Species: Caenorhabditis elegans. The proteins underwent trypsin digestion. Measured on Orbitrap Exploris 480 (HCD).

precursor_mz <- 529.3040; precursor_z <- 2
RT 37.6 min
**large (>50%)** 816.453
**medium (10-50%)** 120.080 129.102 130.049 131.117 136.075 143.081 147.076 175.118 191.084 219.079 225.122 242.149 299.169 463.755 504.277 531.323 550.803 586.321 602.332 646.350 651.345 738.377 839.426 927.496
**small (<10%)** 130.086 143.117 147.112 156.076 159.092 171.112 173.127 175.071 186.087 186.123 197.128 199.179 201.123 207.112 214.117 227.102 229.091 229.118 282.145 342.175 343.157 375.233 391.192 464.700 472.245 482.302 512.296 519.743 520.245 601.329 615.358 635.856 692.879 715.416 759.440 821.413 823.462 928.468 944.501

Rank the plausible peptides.
LQGLDGVSLR (0.99)

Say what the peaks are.
y1 at 175.118 | b2-17 at 225.122 | b2 at 242.149 | b3-17 at 282.145 | b3 at 299.169 | GLDG internal at 343.157 | y3 at 375.233 | y9-18^2 at 463.755 | y5 at 531.323 | y6 at 646.350 | y7 at 759.440 | y8 at 816.453 | y9-17 at 927.496 | y9 at 944.501